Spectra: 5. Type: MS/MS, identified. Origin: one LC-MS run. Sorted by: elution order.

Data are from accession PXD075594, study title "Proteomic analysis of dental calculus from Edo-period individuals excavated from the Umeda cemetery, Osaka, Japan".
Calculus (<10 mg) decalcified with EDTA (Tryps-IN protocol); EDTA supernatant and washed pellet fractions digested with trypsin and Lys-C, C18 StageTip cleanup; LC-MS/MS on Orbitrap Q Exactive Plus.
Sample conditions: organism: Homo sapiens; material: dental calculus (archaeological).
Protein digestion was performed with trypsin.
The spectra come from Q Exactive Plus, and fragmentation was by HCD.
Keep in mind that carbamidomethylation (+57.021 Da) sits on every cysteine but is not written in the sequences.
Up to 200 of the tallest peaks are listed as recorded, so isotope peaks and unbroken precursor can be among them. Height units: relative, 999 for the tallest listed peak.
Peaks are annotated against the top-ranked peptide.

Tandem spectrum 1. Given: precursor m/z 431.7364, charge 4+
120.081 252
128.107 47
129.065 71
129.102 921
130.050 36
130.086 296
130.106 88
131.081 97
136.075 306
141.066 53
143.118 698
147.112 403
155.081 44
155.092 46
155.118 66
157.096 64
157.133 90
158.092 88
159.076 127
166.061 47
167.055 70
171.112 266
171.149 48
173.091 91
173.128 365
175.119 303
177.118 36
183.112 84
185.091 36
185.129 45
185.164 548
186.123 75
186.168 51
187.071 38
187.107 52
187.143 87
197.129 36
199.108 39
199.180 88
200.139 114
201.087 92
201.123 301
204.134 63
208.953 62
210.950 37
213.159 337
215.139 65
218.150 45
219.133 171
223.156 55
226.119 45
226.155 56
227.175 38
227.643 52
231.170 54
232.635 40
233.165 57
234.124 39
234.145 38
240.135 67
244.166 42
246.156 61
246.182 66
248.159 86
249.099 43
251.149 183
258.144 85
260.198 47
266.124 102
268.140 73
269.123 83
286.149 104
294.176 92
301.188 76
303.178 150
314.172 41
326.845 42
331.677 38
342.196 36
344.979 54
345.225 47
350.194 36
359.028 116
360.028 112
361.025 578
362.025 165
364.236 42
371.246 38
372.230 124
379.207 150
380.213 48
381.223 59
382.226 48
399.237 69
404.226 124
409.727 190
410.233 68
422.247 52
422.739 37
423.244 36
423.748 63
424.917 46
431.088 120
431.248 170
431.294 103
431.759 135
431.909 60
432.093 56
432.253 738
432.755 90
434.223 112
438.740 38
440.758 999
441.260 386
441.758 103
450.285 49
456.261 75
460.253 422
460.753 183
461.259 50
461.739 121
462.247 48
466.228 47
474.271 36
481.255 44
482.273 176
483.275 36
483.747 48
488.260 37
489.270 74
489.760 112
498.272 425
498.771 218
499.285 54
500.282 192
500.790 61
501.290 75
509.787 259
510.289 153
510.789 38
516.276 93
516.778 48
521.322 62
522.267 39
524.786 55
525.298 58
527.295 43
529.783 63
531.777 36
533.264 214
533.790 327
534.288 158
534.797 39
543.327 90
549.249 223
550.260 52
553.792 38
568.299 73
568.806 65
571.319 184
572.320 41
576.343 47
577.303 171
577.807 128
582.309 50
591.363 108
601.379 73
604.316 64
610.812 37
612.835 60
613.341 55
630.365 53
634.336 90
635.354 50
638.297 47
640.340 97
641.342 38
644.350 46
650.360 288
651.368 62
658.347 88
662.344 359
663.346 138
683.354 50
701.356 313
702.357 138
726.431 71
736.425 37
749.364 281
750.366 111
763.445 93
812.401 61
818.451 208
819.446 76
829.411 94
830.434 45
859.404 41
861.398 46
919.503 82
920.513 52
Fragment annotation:
175.119: y1
246.156: y2
345.225: y3
474.271: y4
630.365: y5
372.230: y6(2+)
440.758: y7(2+)
294.176: y7(3+)
498.272: y8(2+)
533.790: y9(2+)
577.303: y10(2+)
286.149: b2
399.237: b3
500.282: b4
571.319: b5
658.347: b6
158.092: y1-NH3
456.261: y4-H2O
726.431: y6-NH3
489.270: y8-H2O(2+)
489.760: y8-NH3(2+)
524.786: y9-H2O(2+)
568.299: y10-H2O(2+)
604.316: y11-NH3(2+)
268.140: b2-H2O
269.123: b2-NH3
381.223: b3-H2O
482.273: b4-H2O
640.340: b6-H2O
543.327: a5
441.260: y7(2+)+i
441.758: y7(2+)+2i
483.275: b4-H2O+i
498.771: y8(2+)+i
534.288: y9(2+)+i
572.320: b5+i
577.807: y10(2+)+i
641.342: b6-H2O+i
Sequences that fit:
#1 ERLTASADHLREVAR (firm, 99%)
Backbone bonds with an ion: 13 of 14
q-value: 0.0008
Residues whose order the peaks leave open: E1-R2

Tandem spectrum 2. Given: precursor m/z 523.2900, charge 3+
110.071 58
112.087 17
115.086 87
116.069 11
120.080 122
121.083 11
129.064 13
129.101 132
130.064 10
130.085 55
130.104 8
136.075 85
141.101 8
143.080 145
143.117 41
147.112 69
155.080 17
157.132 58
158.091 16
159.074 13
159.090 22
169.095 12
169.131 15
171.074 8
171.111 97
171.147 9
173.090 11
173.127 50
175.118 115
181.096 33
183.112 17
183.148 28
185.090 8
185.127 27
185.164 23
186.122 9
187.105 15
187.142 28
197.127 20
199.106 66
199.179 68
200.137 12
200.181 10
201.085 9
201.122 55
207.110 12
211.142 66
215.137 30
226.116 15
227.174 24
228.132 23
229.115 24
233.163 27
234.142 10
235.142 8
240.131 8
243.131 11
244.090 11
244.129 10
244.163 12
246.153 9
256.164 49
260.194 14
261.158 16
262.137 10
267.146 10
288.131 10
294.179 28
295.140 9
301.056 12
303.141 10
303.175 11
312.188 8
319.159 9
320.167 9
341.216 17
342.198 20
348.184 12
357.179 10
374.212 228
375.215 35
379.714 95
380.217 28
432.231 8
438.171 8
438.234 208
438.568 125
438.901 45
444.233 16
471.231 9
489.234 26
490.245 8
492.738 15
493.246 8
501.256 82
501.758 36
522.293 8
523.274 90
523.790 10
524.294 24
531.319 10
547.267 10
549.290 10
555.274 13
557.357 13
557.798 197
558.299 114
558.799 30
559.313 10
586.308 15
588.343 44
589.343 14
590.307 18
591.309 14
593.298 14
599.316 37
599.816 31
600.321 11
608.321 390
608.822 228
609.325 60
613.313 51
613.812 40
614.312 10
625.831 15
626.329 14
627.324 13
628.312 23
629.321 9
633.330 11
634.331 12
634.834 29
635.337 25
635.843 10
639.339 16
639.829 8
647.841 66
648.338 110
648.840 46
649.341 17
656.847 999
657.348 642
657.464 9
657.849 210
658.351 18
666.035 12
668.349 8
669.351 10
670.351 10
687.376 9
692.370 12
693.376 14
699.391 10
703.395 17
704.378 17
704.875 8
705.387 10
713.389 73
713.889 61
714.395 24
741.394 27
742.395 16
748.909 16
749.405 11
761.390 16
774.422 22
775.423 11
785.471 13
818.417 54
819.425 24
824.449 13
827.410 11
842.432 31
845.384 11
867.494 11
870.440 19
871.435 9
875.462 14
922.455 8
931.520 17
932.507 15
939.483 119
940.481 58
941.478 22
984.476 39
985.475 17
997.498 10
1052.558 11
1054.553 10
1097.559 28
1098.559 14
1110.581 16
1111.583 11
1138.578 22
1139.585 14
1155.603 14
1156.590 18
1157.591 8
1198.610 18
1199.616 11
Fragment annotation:
175.118: y1
246.153: y2
303.175: y3
374.212: y4
489.234: y5
379.714: y7(2+)
444.233: y8(2+)
501.256: y9(2+)
557.798: y10(2+)
608.321: y11(2+)
656.847: y12(2+)
438.234: y12(3+)
713.389: y13(2+)
748.909: y14(2+)
143.080: b2
256.164: b3
158.091: y1-NH3
471.231: y5-H2O
627.324: y6-H2O
628.312: y6-NH3
741.394: y7-NH3
870.440: y8-NH3
984.476: y9-NH3
492.738: y9-NH3(2+)
1097.559: y10-NH3
549.290: y10-NH3(2+)
1198.610: y11-NH3
599.316: y11-H2O(2+)
647.841: y12-H2O(2+)
648.338: y12-NH3(2+)
704.378: y13-H2O(2+)
115.086: a2
129.064: int(AG)
157.132: int(AL-CO)
171.111: int(PT-CO)
181.096: int(PT-H2O)
183.148: int(LP-CO)
185.127: int(AL)
187.142: int(TL-CO)
197.127: int(TL-H2O)
199.106: int(PT)
200.137: int(LN-CO)
211.142: int(LP)
215.137: int(TL)
228.132: int(LN)
243.131: int(EL)
244.090: int(NE)
294.179: int(LPT-H2O)
312.188: int(LPT)
555.274: int(PTLNE)
112.087: imm(R-NH3)
375.215: y4+i
380.217: y7(2+)+i
438.568: y12(3+)+i
438.901: y12(3+)+2i
501.758: y9(2+)+i
558.299: y10(2+)+i
558.799: y10(2+)+2i
599.816: y11-H2O(2+)+i
600.321: y11-H2O(2+)+2i
608.822: y11(2+)+i
609.325: y11(2+)+2i
629.321: y6-NH3+i
648.840: y12-NH3(2+)+i
649.341: y12-NH3(2+)+2i
657.348: y12(2+)+i
657.849: y12(2+)+2i
658.351: y12(2+)+3i
704.875: y13-H2O(2+)+i
713.889: y13(2+)+i
714.395: y13(2+)+2i
742.395: y7-NH3+i
749.405: y14(2+)+i
985.475: y9-NH3+i
1098.559: y10-NH3+i
1199.616: y11-NH3+i
Sequences that fit:
#1 AALPTLNELRDAGAR (firm, 99%)
Backbone bonds with an ion: 13 of 14
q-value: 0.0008
Residues whose order the peaks leave open: L9-R10

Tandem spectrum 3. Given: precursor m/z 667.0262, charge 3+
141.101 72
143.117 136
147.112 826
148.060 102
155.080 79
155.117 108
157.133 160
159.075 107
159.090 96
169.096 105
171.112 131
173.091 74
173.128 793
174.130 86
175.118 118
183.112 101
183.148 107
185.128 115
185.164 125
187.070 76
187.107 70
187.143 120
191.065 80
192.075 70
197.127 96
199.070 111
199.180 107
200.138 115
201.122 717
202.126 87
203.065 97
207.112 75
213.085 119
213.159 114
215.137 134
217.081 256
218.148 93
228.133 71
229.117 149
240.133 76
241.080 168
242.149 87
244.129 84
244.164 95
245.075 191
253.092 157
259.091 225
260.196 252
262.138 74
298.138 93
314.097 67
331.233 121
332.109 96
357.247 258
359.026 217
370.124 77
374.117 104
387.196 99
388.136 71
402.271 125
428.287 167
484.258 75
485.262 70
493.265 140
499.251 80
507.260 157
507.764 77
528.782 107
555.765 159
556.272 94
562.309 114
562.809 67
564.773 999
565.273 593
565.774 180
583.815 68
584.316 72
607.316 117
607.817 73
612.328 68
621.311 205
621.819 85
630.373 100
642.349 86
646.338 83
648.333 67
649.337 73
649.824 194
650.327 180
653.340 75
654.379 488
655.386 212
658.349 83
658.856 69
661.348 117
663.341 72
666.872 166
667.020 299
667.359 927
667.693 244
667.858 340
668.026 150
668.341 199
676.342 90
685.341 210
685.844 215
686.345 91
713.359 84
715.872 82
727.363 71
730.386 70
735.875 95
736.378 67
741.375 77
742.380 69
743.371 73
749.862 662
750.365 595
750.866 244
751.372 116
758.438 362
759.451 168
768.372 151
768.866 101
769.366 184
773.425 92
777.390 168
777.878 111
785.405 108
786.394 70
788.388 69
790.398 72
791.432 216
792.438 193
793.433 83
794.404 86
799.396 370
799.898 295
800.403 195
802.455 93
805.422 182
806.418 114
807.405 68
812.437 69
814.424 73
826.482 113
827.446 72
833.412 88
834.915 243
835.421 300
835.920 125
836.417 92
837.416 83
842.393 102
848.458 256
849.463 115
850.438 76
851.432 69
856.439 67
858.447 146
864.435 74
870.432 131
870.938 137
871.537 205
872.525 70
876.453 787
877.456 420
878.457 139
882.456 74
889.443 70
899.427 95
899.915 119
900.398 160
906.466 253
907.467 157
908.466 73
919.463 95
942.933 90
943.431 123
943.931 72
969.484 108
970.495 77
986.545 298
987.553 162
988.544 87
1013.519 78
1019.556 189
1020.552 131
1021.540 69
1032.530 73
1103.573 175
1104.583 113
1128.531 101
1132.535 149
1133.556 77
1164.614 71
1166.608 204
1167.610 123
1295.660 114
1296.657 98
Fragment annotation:
147.112: y1
260.196: y2
331.233: y3
402.271: y4
630.373: y6
758.438: y8
986.545: y10
562.309: y11(2+)
229.117: b2
642.349: b6
805.422: b7
876.453: b8
1013.519: b9
507.260: b9(2+)
1128.531: b10
564.773: b10(2+)
621.311: b11(2+)
649.824: b12(2+)
685.341: b13(2+)
749.862: b14(2+)
799.396: b15(2+)
834.915: b16(2+)
870.432: b17(2+)
788.388: b7-NH3
858.447: b8-H2O
555.765: b10-H2O(2+)
676.342: b13-H2O(2+)
790.398: b15-H2O(2+)
201.122: a2
848.458: a8
661.348: parent-NH3(3+)
667.020: parent(3+)
143.117: int(IG-CO)
157.133: int(AL-CO)
171.112: int(IG)
185.128: int(AL)
185.164: int(VL-CO)
213.159: int(VL)
242.149: int(IGA)
253.092: int(HD)
202.126: a2+i
507.764: b9(2+)+i
562.809: y11(2+)+i
565.273: b10(2+)+i
565.774: b10(2+)+2i
621.819: b11(2+)+i
650.327: b12(2+)+i
685.844: b13(2+)+i
686.345: b13(2+)+2i
750.365: b14(2+)+i
750.866: b14(2+)+2i
751.372: b14(2+)+3i
799.898: b15(2+)+i
800.403: b15(2+)+2i
835.421: b16(2+)+i
835.920: b16(2+)+2i
836.417: b16(2+)+3i
849.463: a8+i
870.938: b17(2+)+i
877.456: b8+i
878.457: b8+2i
987.553: y10+i
Sequences that fit:
#1 EVLRSGYAHDIGAEVAALK (firm, 99%)
Backbone bonds with an ion: 14 of 18
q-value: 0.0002
Residues whose order the peaks leave open: E1-V2, L3-G6

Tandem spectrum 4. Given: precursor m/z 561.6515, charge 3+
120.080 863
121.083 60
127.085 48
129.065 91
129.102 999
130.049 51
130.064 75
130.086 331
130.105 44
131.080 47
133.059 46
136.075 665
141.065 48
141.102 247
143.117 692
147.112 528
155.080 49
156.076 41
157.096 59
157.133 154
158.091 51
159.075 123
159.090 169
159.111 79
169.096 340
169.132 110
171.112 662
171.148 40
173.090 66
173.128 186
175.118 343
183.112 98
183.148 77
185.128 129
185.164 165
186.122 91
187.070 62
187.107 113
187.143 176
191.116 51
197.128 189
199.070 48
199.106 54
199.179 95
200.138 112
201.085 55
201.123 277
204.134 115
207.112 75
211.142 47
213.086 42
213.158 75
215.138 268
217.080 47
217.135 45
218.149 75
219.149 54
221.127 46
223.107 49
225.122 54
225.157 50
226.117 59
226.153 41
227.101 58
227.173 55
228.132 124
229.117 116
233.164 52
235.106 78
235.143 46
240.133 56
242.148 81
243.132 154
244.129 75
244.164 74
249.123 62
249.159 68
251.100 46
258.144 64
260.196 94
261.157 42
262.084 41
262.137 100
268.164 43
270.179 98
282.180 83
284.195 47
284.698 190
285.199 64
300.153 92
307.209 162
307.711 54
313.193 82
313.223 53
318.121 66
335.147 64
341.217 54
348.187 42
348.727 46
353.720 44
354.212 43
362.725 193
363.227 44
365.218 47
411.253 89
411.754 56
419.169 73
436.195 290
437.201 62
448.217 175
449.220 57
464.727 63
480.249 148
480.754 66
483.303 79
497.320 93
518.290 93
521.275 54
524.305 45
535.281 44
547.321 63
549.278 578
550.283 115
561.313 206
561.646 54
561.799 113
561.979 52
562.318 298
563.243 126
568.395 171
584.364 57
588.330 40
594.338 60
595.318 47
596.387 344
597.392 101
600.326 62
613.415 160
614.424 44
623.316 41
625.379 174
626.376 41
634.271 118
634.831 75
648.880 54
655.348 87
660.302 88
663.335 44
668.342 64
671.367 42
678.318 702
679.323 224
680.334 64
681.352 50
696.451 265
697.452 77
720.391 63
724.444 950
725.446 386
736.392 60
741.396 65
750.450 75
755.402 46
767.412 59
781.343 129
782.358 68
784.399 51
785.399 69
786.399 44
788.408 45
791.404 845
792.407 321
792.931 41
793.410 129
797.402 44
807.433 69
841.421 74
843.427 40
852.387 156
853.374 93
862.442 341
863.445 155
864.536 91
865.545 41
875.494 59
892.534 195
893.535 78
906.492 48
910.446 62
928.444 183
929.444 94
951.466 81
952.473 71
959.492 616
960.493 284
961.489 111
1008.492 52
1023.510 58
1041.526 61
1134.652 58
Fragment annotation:
175.118: y1
335.147: y2
436.195: y3
549.278: y4
678.318: y5
791.404: y6
862.442: y7
959.492: y8
480.249: y8(2+)
157.096: b2
313.193: b3
483.303: b5
596.387: b6
724.444: b7
362.725: b7(2+)
411.253: b8(2+)
892.534: b9
1134.652: b11
158.091: y1-NH3
318.121: y2-NH3
419.169: y3-NH3
660.302: y5-H2O
535.281: y9-H2O(2+)
755.402: y13-NH3(2+)
353.720: b7-H2O(2+)
354.212: b7-NH3(2+)
129.102: a2
696.451: a7
864.536: a9
561.646: parent(3+)
282.180: int(PAL)
284.195: int(IGL)
524.305: int(PALEI)
363.227: b7(2+)+i
411.754: b8(2+)+i
437.201: y3+i
480.754: y8(2+)+i
550.283: y4+i
561.979: parent(3+)+i
597.392: b6+i
679.323: y5+i
697.452: a7+i
725.446: b7+i
792.407: y6+i
793.410: y6+2i
863.445: y7+i
865.545: a9+i
893.535: b9+i
960.493: y8+i
961.489: y8+2i
Sequences that fit:
#1 VGRIGLQPALEITCR (firm, 99%)
Backbone bonds with an ion: 12 of 14
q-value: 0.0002
Residues whose order the peaks leave open: V1-G2, I4-G5

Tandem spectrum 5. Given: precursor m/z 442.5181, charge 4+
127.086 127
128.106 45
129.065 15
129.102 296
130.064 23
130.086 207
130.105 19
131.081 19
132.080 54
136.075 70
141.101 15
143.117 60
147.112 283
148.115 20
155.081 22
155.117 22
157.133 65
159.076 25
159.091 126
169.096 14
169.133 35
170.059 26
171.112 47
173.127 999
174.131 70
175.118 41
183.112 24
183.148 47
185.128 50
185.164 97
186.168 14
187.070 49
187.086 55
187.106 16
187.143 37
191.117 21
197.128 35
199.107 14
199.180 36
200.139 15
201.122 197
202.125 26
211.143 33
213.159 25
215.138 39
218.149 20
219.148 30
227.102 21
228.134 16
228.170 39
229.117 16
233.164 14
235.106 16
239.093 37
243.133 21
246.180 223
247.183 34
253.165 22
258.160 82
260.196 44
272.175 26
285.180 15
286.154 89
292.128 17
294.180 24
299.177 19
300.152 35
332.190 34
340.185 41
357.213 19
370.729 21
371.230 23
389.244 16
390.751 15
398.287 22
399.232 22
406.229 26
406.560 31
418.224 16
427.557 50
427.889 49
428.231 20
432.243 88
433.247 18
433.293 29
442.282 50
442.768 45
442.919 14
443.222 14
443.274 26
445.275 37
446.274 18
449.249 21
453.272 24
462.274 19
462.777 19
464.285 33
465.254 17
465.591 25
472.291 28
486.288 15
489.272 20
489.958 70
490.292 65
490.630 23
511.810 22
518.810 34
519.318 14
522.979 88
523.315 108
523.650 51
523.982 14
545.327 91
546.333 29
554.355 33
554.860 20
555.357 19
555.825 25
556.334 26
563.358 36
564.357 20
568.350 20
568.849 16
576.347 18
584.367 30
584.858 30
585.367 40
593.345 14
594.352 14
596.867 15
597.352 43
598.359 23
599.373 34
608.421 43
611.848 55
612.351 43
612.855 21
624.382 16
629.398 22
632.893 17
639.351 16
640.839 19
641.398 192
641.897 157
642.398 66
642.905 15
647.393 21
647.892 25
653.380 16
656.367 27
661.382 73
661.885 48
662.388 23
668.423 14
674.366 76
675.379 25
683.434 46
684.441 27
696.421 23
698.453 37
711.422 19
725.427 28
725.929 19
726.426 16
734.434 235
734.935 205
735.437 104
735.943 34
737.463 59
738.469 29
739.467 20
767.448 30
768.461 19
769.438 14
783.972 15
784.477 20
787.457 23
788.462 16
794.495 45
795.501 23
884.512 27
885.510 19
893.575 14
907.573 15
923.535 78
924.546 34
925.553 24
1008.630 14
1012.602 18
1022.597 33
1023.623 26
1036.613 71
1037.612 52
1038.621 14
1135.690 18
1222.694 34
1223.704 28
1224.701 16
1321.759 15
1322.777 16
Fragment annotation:
147.112: y1
246.180: y2
432.243: y4
545.327: y5
674.366: y6
787.457: y7
884.512: y8
1012.602: y9
584.858: y10(2+)
641.398: y11(2+)
734.434: y12(2+)
489.958: y12(3+)
783.972: y13(2+)
522.979: y13(3+)
201.122: b2
129.102: y1-H2O
130.086: y1-NH3
228.170: y2-H2O
357.213: y3-H2O
769.438: y7-H2O
725.427: y12-H2O(2+)
183.112: b2-H2O
173.127: a2
143.117: int(IG-CO)
159.076: int(GE-CO)
171.112: int(IG)
183.148: int(PL-CO)
185.164: int(LV-CO)
187.070: int(GE)
211.143: int(PL)
213.159: int(LV)
215.138: int(LE-CO)
229.117: int(EV)
243.133: int(LE)
258.160: int(VW-CO)
286.154: int(VW)
300.152: int(EIG)
340.185: int(PLE)
398.287: int(LRK)
453.272: int(PLEI)
584.367: int(WLRK)
159.091: imm(W)
130.105: y1-H2O+i
148.115: y1+i
174.131: a2+i
186.168: int(LV-CO)+i
202.125: b2+i
247.183: y2+i
433.247: y4+i
490.292: y12(3+)+i
490.630: y12(3+)+2i
523.315: y13(3+)+i
523.650: y13(3+)+2i
523.982: y13(3+)+3i
546.333: y5+i
641.897: y11(2+)+i
642.398: y11(2+)+2i
642.905: y11(2+)+3i
725.929: y12-H2O(2+)+i
726.426: y12-H2O(2+)+2i
734.935: y12(2+)+i
735.437: y12(2+)+2i
735.943: y12(2+)+3i
784.477: y13(2+)+i
788.462: y7+i
885.510: y8+i
Sequences that fit:
#1 SLVWLRKPLEIGEVK (firm, 99%)
Backbone bonds with an ion: 12 of 14
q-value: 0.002
Residues whose order the peaks leave open: S1-L2, G12-E13